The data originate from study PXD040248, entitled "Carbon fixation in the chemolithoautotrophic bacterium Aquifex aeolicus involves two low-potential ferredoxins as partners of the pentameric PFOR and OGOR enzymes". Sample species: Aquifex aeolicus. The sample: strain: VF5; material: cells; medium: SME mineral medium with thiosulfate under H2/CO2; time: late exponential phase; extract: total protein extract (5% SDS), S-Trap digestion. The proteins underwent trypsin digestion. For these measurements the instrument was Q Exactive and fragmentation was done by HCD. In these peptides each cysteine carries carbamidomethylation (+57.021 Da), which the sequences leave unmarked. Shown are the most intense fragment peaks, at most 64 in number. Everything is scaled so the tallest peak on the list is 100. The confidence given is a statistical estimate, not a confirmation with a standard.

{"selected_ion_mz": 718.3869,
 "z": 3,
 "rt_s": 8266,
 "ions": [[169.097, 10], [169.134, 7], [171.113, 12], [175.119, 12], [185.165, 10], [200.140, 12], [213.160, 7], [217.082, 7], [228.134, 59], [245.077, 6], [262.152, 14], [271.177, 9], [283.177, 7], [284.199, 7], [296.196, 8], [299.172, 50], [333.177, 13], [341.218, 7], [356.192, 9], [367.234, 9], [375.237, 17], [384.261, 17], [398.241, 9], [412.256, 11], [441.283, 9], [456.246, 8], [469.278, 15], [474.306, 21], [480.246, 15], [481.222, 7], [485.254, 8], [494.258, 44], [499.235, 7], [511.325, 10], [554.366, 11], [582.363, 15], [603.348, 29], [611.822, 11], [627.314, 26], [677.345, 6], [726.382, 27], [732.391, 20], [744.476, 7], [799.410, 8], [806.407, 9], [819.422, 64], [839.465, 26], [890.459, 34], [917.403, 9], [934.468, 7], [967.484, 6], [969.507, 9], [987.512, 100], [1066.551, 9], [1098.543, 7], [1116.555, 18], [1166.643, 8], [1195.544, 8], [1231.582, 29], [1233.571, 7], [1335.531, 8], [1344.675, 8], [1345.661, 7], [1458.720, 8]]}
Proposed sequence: GGIAIGILNLDEPASEEVLSR 99%
Modified residues: none | Mass error: +0.6 ppm | Species: Aquifex aeolicus | Measured neutral mass: 2152.139 Da
Explained peaks: 175.12 [y1] | 262.15 [y2] | 375.24 [y3] | 474.31 [y4] | 603.35 [y5] | 732.39 [y6] | 819.42 [y7] | 890.46 [y8] | 987.51 [y9] | 494.26 [y9^2] | 1116.56 [y10] | 1231.58 [y11] | 1344.68 [y12] | 1458.72 [y13] | 228.13 [b3] | 299.17 [b4] | 412.26 [b5] | 469.28 [b6] | 582.36 [b7] | 1166.64 [b12] | 969.51 [y9-18] | 485.25 [y9-18^2] | 1098.54 [y10-18] | 200.14 [a3] | 271.18 [a4] | 384.26 [a5] | 441.28 [a6] | 554.37 [a7] | 169.10 [internal-PA] | 171.11 [internal-GI] | 185.17 [internal-VL-28] | 213.16 [internal-VL] | 217.08 [internal-SE] | 245.08 [internal-DE] | 284.20 [internal-IGI] | 341.22 [internal-ILN] | 398.24 [internal-GILN] | 456.25 [internal-LNLD]